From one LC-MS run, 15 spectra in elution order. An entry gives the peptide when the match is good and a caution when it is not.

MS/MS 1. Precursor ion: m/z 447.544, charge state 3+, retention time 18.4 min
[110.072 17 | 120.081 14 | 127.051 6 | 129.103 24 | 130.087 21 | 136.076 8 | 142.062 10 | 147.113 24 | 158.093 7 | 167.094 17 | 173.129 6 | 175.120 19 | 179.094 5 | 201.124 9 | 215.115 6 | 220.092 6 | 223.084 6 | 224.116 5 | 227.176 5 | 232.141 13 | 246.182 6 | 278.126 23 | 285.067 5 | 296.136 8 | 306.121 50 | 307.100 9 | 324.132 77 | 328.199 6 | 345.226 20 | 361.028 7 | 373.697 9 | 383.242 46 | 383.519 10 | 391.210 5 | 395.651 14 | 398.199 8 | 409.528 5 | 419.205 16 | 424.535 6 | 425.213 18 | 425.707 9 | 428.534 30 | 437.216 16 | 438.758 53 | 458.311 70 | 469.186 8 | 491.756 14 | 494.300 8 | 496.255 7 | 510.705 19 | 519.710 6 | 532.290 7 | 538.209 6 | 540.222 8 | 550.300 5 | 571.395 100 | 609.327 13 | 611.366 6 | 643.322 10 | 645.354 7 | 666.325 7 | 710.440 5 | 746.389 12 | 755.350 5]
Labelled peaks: 147.113 y1, 246.182 y2, 494.300 y4, 609.327 y5, 746.389 y6, 373.697 y6^2, 129.103 y1-H2O, 130.087 y1-NH3, 538.209 b9-NH3^2, 110.072 imm H, 120.081 imm F
Possible peptides:
1. NC[Carbamidomethyl]M[Oxidation]VAHDFTVK selected as M+3 (0.65)
2. anything else (0.35)

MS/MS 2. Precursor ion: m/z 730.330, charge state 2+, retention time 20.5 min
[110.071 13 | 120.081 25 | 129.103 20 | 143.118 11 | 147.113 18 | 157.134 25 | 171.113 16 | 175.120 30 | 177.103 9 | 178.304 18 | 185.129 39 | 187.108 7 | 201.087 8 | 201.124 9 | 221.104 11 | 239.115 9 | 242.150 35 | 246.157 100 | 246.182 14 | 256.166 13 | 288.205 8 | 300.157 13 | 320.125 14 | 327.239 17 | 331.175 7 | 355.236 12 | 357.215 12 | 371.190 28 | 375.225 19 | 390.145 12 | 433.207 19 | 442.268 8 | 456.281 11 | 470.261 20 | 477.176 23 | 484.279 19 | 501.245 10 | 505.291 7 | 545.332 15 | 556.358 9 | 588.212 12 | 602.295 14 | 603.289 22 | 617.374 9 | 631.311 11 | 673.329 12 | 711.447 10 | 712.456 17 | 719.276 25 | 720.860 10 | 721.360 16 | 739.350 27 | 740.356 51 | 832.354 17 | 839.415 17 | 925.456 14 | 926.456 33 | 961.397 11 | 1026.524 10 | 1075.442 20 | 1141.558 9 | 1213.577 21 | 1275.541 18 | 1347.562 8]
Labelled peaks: 147.113 y1, 390.145 y2, 477.176 y3, 719.276 y5, 832.354 y6, 961.397 y7, 1075.442 y8, 1275.541 y10, 185.129 b2, 256.166 b3, 129.103 y1-H2O, 588.212 y4-NH3, 157.134 a2
Possible peptides:
1. IAAENELNQSY[Phospho]K (0.99)

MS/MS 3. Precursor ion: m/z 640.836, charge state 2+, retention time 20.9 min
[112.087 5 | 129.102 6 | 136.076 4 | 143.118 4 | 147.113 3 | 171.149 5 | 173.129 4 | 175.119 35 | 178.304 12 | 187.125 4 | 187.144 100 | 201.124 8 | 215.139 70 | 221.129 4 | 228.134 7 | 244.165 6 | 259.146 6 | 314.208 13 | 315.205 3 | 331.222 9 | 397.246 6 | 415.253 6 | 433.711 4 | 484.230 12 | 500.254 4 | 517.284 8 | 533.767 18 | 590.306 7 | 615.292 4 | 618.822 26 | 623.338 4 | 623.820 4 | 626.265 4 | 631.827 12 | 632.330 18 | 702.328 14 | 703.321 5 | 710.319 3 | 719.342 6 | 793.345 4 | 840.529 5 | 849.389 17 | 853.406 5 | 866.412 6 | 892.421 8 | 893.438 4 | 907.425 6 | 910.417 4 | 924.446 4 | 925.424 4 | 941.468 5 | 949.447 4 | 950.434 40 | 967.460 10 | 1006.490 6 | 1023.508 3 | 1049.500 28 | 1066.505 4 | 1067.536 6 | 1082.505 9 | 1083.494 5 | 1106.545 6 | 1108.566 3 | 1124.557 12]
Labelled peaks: 175.119 y1, 331.222 y2, 517.284 y3, 719.342 y5, 866.412 y6, 433.711 y6^2, 967.460 y7, 484.230 y7^2, 533.767 y8^2, 590.306 y9^2, 215.139 b2, 314.208 b3, 415.253 b4, 950.434 b8, 1106.545 b9, 500.254 y3-NH3, 615.292 y4-NH3, 849.389 y6-NH3, 949.447 y7-H2O, 1049.500 y8-NH3, 397.246 b4-H2O, 187.144 a2, 631.827 precursor-H2O^2, 173.129 int VT-CO, 201.124 int VT, 112.087 imm R-NH3, 632.330 precursor-H2O^2 M+1
Possible peptides:
1. TLVTFSDE[Carbamidomethyl]RR (0.65)
2. anything else (0.35)

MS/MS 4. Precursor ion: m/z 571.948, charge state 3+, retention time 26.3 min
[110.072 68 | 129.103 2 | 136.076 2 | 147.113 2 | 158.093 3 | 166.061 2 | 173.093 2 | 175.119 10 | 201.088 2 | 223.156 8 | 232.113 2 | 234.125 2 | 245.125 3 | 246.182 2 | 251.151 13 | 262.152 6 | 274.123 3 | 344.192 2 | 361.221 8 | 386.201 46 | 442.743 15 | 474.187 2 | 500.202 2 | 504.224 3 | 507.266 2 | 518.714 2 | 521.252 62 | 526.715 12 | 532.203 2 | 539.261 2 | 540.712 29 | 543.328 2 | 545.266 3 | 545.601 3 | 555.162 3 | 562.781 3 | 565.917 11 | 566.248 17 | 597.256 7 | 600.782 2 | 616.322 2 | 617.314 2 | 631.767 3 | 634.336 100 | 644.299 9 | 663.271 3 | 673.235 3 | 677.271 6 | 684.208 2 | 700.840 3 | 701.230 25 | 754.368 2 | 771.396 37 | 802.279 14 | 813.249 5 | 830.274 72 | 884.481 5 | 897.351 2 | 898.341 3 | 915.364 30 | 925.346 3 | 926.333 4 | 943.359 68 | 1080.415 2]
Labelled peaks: 147.113 y1, 246.182 y2, 600.782 y11^2, 644.299 y12^2, 700.840 y13^2, 201.088 b2, 129.103 y1-H2O, 173.093 a2, 110.072 imm H
Possible peptides:
1. EALLSSAVD[Carbamidomethyl]HGSDEVK (0.10)
2. EALLSSAVDHGSD[Carbamidomethyl]EVK (0.10)
3. EALLSSAVDH[Carbamidomethyl]GSDEVK (0.10)
4. EALLSSAVDHGSDE[Carbamidomethyl]VK (0.05)
5. anything else (0.65)

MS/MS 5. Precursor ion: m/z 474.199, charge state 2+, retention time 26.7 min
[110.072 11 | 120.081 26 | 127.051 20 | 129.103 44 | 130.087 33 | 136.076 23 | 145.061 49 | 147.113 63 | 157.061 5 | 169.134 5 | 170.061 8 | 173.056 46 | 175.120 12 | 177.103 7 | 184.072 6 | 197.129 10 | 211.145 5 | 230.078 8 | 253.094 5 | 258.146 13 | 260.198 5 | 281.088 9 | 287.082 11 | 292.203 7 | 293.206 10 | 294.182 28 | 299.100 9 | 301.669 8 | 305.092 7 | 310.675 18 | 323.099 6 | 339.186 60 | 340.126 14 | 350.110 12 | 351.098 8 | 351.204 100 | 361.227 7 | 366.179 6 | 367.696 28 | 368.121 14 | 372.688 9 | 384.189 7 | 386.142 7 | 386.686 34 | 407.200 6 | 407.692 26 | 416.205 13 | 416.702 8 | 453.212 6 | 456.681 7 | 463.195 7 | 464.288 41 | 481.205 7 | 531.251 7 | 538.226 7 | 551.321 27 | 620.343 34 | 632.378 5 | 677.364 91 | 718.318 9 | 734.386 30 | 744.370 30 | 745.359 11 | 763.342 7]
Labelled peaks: 147.113 y1, 294.182 y2, 351.204 y3, 464.288 y4, 551.321 y5, 718.318 y6, 173.056 b2, 230.078 b3, 129.103 y1-H2O, 130.087 y1-NH3, 620.343 y6-H3PO4, 310.675 y6-H3PO4^2, 677.364 y7-H3PO4, 339.186 y7-H3PO4^2, 734.386 y8-H3PO4, 367.696 y8-H3PO4^2, 299.100 b4-H3PO4, 145.061 a2, 258.146 int SLG, 350.110 int S[Phospho]SL-H2O, 368.121 int S[Phospho]SL, 120.081 imm F
Possible peptides:
1. DGGS[Phospho]SLGFK (0.95)

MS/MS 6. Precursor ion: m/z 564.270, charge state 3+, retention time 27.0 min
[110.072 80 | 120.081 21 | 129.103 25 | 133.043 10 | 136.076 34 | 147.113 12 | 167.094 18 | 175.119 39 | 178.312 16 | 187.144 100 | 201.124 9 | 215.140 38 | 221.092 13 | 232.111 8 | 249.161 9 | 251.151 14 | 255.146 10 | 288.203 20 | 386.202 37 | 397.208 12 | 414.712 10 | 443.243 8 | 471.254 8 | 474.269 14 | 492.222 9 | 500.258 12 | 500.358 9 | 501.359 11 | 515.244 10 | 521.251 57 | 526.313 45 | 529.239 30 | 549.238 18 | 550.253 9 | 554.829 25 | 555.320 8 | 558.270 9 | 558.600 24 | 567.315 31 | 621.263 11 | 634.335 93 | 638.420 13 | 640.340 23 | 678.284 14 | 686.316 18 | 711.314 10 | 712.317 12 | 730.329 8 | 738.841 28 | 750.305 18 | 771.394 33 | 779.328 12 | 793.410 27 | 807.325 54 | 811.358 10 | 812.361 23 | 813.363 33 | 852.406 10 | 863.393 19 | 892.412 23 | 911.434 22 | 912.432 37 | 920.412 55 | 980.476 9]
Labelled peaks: 175.119 y1, 521.251 y4, 634.335 y5, 771.394 y6, 386.202 y6^2, 686.316 y11^2, 549.238 b4, 678.284 b5, 807.325 b6, 920.412 b7, 529.239 b8^2, 779.328 a6, 892.412 a7, 558.270 precursor-H2O^3, 558.600 precursor-NH3^3, 221.092 int YG, 251.151 int LH, 110.072 imm H, 133.043 imm C(cam), 136.076 imm Y
Possible peptides:
1. RYGD[Carbamidomethyl]EELHLC[Carbamidomethyl]VSR (0.30)
2. RYGDE[Carbamidomethyl]ELHLC[Carbamidomethyl]VSR (0.20)
3. RYGDEE[Carbamidomethyl]LHLC[Carbamidomethyl]VSR (0.15)
4. anything else (0.35)

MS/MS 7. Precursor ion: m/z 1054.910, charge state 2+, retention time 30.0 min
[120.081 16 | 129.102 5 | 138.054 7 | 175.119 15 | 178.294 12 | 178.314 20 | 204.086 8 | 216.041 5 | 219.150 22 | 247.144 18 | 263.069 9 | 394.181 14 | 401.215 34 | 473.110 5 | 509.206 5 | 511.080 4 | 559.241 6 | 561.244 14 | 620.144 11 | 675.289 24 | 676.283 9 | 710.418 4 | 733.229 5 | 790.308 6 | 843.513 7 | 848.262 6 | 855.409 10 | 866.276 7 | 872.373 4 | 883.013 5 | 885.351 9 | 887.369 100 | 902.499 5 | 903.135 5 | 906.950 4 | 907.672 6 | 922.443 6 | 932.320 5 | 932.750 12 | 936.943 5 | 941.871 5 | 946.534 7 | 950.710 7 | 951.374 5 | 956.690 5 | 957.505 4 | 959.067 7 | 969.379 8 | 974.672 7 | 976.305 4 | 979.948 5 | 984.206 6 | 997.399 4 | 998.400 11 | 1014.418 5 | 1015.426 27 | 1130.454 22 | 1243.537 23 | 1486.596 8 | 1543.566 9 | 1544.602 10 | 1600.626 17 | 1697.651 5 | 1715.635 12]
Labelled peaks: 175.119 y1, 401.215 y3, 561.244 y4, 675.289 y5, 790.308 y6, 887.369 y7, 1015.426 y8, 1130.454 y9, 1243.537 y10, 1600.626 y13, 1715.635 y14, 247.144 b2, 394.181 b3, 509.206 b4, 866.276 b7, 998.400 y8-NH3, 848.262 b7-H2O, 219.150 a2, 263.069 int M[Oxidation]D, 473.110 int DGGY[Phospho], 120.081 imm F, 216.041 imm Y(ph)
Possible peptides:
1. FVM[Oxidation]DGGY[Phospho]LDQPDNC[Carbamidomethyl]PER (0.99)

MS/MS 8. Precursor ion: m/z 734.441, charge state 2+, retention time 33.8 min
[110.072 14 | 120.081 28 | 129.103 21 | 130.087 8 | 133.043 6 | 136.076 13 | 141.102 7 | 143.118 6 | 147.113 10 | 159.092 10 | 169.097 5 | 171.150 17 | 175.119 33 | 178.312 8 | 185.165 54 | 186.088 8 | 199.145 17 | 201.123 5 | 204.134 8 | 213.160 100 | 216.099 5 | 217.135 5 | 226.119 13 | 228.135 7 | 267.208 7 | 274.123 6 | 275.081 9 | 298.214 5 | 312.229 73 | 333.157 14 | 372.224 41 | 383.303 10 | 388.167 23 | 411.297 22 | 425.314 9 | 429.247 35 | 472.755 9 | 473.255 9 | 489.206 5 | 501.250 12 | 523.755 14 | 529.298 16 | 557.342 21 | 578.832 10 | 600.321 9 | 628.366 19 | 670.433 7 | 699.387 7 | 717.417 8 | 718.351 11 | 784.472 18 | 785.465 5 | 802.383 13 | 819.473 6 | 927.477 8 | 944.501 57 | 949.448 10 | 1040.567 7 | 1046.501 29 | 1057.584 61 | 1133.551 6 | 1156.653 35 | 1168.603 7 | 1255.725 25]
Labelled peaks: 147.113 y1, 372.224 y3, 557.342 y4, 670.433 y5, 784.472 y6, 944.501 y7, 472.755 y7^2, 1057.584 y8, 529.298 y8^2, 1156.653 y9, 578.832 y9^2, 1255.725 y10, 628.366 y10^2, 213.160 b2, 312.229 b3, 411.297 b4, 129.103 y1-H2O, 130.087 y1-NH3, 927.477 y7-NH3, 1040.567 y8-NH3, 185.165 a2, 383.303 a4, 171.150 int VV-CO, 199.145 int VV, 226.119 int PQ, 228.135 int NL, 274.123 int LC[Carbamidomethyl], 275.081 int C[Carbamidomethyl]N, 298.214 int VVV, 388.167 int LC[Carbamidomethyl]N, 501.250 int LC[Carbamidomethyl]NL, 133.043 imm C(cam), 473.255 y7^2 M+1
Possible peptides:
1. LVVVLC[Carbamidomethyl]NLK[Carbamidomethyl]PQK (0.70)
2. anything else (0.30)

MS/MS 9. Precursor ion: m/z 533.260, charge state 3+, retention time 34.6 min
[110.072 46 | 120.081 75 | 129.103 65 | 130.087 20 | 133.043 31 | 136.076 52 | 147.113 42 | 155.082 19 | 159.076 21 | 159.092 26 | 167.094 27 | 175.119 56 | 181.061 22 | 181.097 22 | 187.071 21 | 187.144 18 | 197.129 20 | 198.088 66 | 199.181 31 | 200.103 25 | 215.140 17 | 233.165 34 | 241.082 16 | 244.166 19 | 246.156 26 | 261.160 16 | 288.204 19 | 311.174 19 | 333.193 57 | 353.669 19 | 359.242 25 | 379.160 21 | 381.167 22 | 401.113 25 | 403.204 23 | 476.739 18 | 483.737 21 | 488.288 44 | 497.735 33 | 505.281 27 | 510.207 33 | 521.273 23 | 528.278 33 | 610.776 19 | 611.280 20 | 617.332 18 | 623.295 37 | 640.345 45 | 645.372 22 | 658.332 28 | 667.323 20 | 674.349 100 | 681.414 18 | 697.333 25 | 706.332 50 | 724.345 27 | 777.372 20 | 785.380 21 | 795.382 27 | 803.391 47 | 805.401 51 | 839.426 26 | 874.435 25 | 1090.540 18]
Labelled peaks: 175.119 y1, 246.156 y2, 359.242 y3, 488.288 y4, 617.332 y5, 674.349 y6, 803.391 y7, 874.435 y8, 381.167 b2, 510.207 b3, 623.295 b4, 724.345 b5, 795.382 b6, 785.380 y7-H2O, 706.332 b5-H2O, 353.669 b5-H2O^2, 777.372 b6-H2O, 167.094 a1, 110.072 imm H, 159.092 imm W
Possible peptides:
1. H[Carbamidomethyl]WELTAEGEEIAR (0.55)
2. [Carbamidomethyl]-HWELTAEGEEIAR (0.15)
3. anything else (0.30)

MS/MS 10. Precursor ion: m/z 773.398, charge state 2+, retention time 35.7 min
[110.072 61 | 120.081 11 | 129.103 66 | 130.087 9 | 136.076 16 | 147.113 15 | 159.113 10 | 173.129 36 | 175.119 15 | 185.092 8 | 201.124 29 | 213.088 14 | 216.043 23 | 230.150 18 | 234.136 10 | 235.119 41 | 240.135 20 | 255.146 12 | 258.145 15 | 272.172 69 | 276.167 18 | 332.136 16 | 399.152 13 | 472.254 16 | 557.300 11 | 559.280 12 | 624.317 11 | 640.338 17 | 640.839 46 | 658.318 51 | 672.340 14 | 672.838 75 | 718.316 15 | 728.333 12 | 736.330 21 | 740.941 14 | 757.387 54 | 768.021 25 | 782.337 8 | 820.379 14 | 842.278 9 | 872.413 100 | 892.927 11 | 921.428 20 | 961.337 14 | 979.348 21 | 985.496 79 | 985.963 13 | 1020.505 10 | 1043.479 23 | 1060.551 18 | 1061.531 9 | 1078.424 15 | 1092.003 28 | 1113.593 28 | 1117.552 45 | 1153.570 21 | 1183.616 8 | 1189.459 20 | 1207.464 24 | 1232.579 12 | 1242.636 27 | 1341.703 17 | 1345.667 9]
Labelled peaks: 175.119 y1, 276.167 y2, 820.379 y7, 921.428 y8, 1020.505 y9, 1117.552 y10, 559.280 y10^2, 1232.579 y11, 1345.667 y12, 201.124 b2, 173.129 a2
Possible peptides:
1. TVLDPVTGDLSD[Carbamidomethyl]TR (0.20)
2. TVLDPVTGD[Carbamidomethyl]LSDTR (0.20)
3. anything else (0.60)

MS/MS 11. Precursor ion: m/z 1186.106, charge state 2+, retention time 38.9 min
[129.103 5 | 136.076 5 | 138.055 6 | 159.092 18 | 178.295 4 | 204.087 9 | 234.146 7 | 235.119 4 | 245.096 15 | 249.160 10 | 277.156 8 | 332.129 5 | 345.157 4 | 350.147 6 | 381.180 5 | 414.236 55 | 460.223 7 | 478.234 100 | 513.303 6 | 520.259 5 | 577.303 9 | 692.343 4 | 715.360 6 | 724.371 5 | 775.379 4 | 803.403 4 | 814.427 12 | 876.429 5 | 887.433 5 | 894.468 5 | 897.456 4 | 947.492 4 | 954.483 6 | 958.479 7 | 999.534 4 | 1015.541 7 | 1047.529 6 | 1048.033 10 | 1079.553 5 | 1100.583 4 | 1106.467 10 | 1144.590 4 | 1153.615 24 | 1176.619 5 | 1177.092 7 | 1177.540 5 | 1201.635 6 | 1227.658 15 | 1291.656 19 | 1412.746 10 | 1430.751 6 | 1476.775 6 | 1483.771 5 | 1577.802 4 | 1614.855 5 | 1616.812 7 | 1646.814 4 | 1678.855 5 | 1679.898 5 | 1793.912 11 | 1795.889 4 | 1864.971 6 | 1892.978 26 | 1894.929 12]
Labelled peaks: 234.146 y2, 381.180 y3, 478.234 y4, 577.303 y5, 724.371 y6, 887.433 y7, 958.479 y8, 1291.656 y11, 1476.775 y13, 1577.802 y14, 1678.855 y15, 954.483 y18^2, 1047.529 y19^2, 277.156 b2, 520.259 b4, 692.343 b6, 1079.553 b10, 1176.619 b11, 1412.746 b13, 1483.771 b14, 1646.814 b15, 1793.912 b16, 897.456 b16^2, 1892.978 b17, 129.103 y1-H2O, 414.236 y4-CH4SO, 460.223 y4-H2O, 513.303 y5-CH4SO, 894.468 y8-CH4SO, 1227.658 y11-CH4SO, 775.379 b7-H2O, 876.429 b8-H2O, 249.160 a2, 1864.971 a17, 1177.092 precursor-NH3^2, 235.119 int PH, 245.096 int PM[Oxidation], 332.129 int PM[Oxidation]S, 345.157 int WGT, 715.360 int PHVAYF, 136.076 imm Y, 159.092 imm W, 1048.033 y19^2 M+1
Possible peptides:
1. IYWGTATTGKPHVAYFVPM[Oxidation]SK selected as M+1 (0.99)

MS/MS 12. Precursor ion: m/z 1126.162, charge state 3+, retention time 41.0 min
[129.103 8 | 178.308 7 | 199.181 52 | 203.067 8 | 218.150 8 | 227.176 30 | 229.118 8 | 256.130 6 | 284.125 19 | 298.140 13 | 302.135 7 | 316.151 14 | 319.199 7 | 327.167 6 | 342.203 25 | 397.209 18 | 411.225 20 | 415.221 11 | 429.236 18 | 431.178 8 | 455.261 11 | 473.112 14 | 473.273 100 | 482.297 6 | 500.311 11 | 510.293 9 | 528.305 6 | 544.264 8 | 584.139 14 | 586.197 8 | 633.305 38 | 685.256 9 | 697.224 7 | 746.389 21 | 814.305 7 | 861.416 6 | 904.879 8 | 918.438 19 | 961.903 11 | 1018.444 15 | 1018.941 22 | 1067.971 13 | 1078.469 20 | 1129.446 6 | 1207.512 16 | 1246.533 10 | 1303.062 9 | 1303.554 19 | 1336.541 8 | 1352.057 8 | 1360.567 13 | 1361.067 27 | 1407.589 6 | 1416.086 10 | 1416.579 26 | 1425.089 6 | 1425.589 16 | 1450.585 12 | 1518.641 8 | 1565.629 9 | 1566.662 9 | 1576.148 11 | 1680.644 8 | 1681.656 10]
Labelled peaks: 218.150 y2, 319.199 y3, 473.273 y5, 633.305 y6, 746.389 y7, 861.416 y8, 918.438 y9, 1078.469 y10, 1207.512 y11, 1450.585 y13, 1565.629 y14, 1680.644 y15, 904.879 y16^2, 961.903 y17^2, 1018.444 y18^2, 1067.971 y19^2, 1303.062 y22^2, 1360.567 y23^2, 1425.089 y24^2, 227.176 b2, 342.203 b3, 429.236 b4, 528.305 b5, 1129.446 b9, 129.103 y1-H2O, 455.261 y5-H2O, 1352.057 y23-NH3^2, 1416.086 y24-H2O^2, 1416.579 y24-NH3^2, 1566.662 y27-H2O^2, 411.225 b4-H2O, 510.293 b5-H2O, 199.181 a2, 500.311 a5, 203.067 int DS, 229.118 int LD, 256.130 int PGT, 284.125 int DSV-H2O, 298.140 int LDS-H2O, 302.135 int DSV, 316.151 int LDS, 327.167 int PGTA, 415.221 int LDSV, 431.178 int DSVE, 586.197 int DNY[Phospho]I, 1018.941 y18^2 M+1, 1303.554 y22^2 M+1, 1361.067 y23^2 M+1, 1425.589 y24^2 M+1, 1681.656 y15 M+1
Possible peptides:
1. ILDSVEDNY[Phospho]IVLNKDDNEEC[Carbamidomethyl]GDIC[Carbamidomethyl]PGTAK (0.99)

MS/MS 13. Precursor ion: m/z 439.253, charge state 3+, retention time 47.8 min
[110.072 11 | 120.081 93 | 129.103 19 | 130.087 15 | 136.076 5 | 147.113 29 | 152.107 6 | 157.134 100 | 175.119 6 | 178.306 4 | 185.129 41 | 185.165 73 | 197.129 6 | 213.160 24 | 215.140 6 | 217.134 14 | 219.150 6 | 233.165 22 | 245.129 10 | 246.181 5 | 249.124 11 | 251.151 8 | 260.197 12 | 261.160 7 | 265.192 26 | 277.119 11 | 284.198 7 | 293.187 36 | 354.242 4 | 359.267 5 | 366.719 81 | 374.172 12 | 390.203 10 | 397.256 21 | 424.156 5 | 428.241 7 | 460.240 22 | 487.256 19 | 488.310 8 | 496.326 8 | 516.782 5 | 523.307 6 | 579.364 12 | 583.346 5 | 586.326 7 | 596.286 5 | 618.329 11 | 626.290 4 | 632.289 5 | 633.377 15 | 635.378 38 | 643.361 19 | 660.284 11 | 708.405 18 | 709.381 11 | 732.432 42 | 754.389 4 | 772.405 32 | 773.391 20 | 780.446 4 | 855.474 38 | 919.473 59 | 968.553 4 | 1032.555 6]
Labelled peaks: 147.113 y1, 260.197 y2, 397.256 y3, 496.326 y4, 643.361 y5, 772.405 y6, 919.473 y7, 460.240 y7^2, 1032.555 y8, 516.782 y8^2, 185.129 b2, 284.198 b3, 129.103 y1-H2O, 130.087 y1-NH3, 579.364 y5-CH4SO, 708.405 y6-CH4SO, 754.389 y6-H2O, 855.474 y7-CH4SO, 428.241 y7-CH4SO^2, 968.553 y8-CH4SO, 157.134 a2, 185.165 int LV-CO, 213.160 int LV, 233.165 int IF-CO, 249.124 int FE-CO, 251.151 int HL, 261.160 int IF, 277.119 int FE, 390.203 int IFE, 424.156 int FEM[Oxidation], 110.072 imm H, 120.081 imm F
Possible peptides:
1. ALVIFEM[Oxidation]VHLK (0.99)

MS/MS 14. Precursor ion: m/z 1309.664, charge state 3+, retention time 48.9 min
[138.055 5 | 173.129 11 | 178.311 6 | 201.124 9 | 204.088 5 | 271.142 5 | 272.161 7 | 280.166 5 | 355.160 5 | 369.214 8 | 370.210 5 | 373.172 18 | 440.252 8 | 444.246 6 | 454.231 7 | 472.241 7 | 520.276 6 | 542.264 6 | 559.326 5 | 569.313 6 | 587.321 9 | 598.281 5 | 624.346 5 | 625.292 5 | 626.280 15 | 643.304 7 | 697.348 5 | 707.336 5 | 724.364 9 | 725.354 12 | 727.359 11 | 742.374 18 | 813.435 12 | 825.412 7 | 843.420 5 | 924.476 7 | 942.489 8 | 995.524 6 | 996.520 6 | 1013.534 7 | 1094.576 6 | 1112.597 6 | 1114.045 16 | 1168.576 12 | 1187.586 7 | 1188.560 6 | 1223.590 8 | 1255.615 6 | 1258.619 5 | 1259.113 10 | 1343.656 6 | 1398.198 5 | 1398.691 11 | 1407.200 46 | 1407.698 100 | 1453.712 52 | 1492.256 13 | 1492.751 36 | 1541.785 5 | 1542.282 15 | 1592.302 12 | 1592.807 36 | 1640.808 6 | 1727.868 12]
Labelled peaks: 520.276 y4, 813.435 y6, 1168.576 y9, 1255.615 y10, 1453.712 y12, 727.359 y12^2, 1114.045 y20^2, 1187.586 y21^2, 1258.619 y23^2, 1407.200 y26^2, 1492.256 y28^2, 1541.785 y29^2, 1592.302 y30^2, 201.124 b2, 373.172 b4, 472.241 b5, 643.304 b7, 742.374 b8, 843.420 b9, 942.489 b10, 1013.534 b11, 1112.597 b12, 1398.198 y26-H2O^2, 1398.691 y26-NH3^2, 355.160 b4-H2O, 454.231 b5-H2O, 625.292 b7-H2O, 626.280 b7-NH3, 724.364 b8-H2O, 725.354 b8-NH3, 825.412 b9-H2O, 924.476 b10-H2O, 995.524 b11-H2O, 1094.576 b12-H2O, 173.129 a2, 444.246 a5, 271.142 int VGN, 272.161 int TVA, 369.214 int AVPT, 370.210 int VGNV, 440.252 int PTVAA, 587.321 int PTVAAF, 996.520 b11-H2O M+1, 1259.113 y23^2 M+1, 1407.698 y26^2 M+1, 1492.751 y28^2 M+1, 1542.282 y29^2 M+1, 1592.807 y30^2 M+1
Possible peptides:
1. SLGDVGNVTVAVPTVAAFPNTSSTSVPTSPEEHRPFEK selected as M+2 (0.90)

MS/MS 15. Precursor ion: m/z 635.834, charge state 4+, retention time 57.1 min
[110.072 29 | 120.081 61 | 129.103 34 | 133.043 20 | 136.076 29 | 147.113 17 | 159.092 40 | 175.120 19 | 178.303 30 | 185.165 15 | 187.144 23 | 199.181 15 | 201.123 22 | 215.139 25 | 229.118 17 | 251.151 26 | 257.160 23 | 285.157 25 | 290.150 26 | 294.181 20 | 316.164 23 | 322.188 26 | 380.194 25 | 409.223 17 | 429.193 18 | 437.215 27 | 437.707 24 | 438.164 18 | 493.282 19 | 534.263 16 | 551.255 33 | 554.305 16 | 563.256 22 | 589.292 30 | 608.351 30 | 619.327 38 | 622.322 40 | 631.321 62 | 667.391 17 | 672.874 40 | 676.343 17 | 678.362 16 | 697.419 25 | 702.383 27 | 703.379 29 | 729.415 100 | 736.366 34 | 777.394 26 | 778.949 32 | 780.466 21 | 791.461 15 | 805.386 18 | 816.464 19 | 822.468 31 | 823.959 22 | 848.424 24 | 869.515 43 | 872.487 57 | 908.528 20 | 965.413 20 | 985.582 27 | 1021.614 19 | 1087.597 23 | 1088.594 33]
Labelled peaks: 147.113 y1, 294.181 y2, 554.305 y4, 667.391 y5, 780.466 y6, 908.528 y7, 1021.614 y8, 608.351 y10^2, 672.874 y11^2, 729.415 y12^2, 778.949 y13^2, 822.468 y14^2, 251.151 b2, 380.194 b3, 493.282 b4, 622.322 b5, 736.366 b6, 129.103 y1-H2O, 697.419 y12-CH4SO^2, 965.413 b8-H2O, 589.292 b10-H2O^2, 631.321 precursor-NH3^4, 437.215 int IEGH, 110.072 imm H, 120.081 imm F, 133.043 imm C(cam)
Possible peptides:
1. LHELENC[Carbamidomethyl]SVIEGHLQILLM[Oxidation]FK selected as M+1 (0.99)

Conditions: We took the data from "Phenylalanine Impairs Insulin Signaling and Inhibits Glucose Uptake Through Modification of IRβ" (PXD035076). The sample analysed here came from Homo sapiens. The study asks whether phenylalanine impairs insulin signalling by modifying the insulin receptor. FLAG-tagged insulin receptor was expressed in HepG2 cells grown without or with methyl-phenylalanine, immunoprecipitated and analysed by LC-MS/MS to detect phenylalanylation of lysine 1057/1079 of the receptor beta chain. Recorded for this sample: strain: HepG2; material: cells; genotype: ectopic expression of FLAG-tagged insulin receptor; extract: anti-FLAG immunoprecipitation of insulin receptor, on-bead trypsin digest. Peptides were produced with trypsin as the protease. Acquired on Orbitrap Fusion Lumos with HCD.